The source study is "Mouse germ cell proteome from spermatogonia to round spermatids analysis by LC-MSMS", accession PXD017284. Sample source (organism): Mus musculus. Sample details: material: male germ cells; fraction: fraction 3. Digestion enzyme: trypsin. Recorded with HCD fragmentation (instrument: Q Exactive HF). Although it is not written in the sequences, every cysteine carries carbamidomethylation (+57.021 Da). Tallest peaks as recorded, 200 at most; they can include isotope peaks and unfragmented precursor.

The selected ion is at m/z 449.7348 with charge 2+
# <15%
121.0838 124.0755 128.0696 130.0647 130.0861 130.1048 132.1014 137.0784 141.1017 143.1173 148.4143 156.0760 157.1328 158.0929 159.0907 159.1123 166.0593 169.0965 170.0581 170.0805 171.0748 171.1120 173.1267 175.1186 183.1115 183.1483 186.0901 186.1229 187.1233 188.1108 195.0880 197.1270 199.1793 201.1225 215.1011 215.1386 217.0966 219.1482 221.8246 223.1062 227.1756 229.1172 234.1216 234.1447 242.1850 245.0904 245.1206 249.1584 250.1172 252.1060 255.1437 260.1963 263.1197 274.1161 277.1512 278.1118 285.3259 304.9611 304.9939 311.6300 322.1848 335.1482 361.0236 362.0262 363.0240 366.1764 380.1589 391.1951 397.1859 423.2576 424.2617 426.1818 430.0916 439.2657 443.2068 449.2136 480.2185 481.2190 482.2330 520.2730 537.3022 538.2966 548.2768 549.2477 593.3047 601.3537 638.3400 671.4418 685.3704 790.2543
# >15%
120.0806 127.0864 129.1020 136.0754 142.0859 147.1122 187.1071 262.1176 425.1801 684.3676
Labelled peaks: imm. F 120.0806, imm. F M+1 121.0838, y1-H2O 129.1020, y1-NH3 130.0861, y1-H2O M+1 130.1048, imm. Y 136.0754, imm. Y M+1 137.0784, y1 147.1122, a2 187.1071, a2 M+1 188.1108, b2 215.1011, int(FN-CO) 234.1216, y2-H2O 242.1850, int(YL-CO) 249.1584, int(NY-CO) 250.1172, y2 260.1963, int(FN) 262.1176, int(FN) M+1 263.1197, int(YL) 277.1512, int(NY) 278.1118, int(NYL) 391.1951, y3 423.2576, y3 M+1 424.2617, int(FNY) 425.1801, int(FNY) M+1 426.1818, y4-NH3 520.2730, y4 537.3022, y5 684.3676, y5 M+1 685.3704
Candidate: DVFNYLK 0.99
Bond coverage: 5 of 6 | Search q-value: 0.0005 | Protein match: G2/mitotic-specific cyclin-B3 (Ccnb3, Q810T2) | Residues: 1138-1144 | Taxon: Mus musculus | Precursor neutral mass: 897.455 Da | Order taken from the database: D1-V2